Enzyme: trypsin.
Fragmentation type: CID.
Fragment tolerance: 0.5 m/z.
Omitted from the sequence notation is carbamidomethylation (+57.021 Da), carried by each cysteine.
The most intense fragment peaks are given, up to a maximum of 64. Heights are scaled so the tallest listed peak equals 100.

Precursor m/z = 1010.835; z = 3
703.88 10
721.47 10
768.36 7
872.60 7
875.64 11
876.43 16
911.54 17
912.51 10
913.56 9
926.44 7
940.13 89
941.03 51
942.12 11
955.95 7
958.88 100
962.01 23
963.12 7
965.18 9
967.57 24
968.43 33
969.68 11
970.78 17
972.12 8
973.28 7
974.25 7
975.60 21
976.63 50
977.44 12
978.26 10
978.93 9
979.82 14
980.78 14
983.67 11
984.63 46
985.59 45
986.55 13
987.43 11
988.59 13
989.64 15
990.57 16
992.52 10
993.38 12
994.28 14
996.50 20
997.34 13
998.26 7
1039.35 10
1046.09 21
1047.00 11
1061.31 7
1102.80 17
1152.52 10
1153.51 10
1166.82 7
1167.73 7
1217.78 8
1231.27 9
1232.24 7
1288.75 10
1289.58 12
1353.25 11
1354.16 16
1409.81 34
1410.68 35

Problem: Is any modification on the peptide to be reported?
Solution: No modification to report.

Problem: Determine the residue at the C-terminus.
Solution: Arginine, symbol R.

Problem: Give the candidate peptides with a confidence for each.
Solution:
  VIIEDEQLVLGASQEPVGRWDQDYDR (high)

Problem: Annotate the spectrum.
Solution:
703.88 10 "y11++"
721.47 10 "?"
768.36 7 "y12++"
872.60 7 "?"
875.64 11 "?"
876.43 16 "?"
911.54 17 "?"
912.51 10 "?"
913.56 9 "?"
926.44 7 "?"
940.13 89 "?"
941.03 51 "?"
942.12 11 "?"
955.95 7 "?"
958.88 100 "?"
962.01 23 "?"
963.12 7 "?"
965.18 9 "?"
967.57 24 "?"
968.43 33 "?"
969.68 11 "?"
970.78 17 "?"
972.12 8 "?"
973.28 7 "?"
974.25 7 "?"
975.60 21 "?"
976.63 50 "?"
977.44 12 "?"
978.26 10 "?"
978.93 9 "?"
979.82 14 "?"
980.78 14 "?"
983.67 11 "?"
984.63 46 "?"
985.59 45 "?"
986.55 13 "?"
987.43 11 "?"
988.59 13 "?"
989.64 15 "?"
990.57 16 "?"
992.52 10 "?"
993.38 12 "?"
994.28 14 "?"
996.50 20 "y17++"
997.34 13 "?"
998.26 7 "?"
1039.35 10 "?"
1046.09 21 "y18++"
1047.00 11 "?"
1061.31 7 "?"
1102.80 17 "y19++"
1152.52 10 "b10"
1153.51 10 "?"
1166.82 7 "y20++"
1167.73 7 "?"
1217.78 8 "?"
1231.27 9 "y21++"
1232.24 7 "?"
1288.75 10 "y22++"
1289.58 12 "b23++"
1353.25 11 "y23++"
1354.16 16 "?"
1409.81 34 "y24++"
1410.68 35 "?"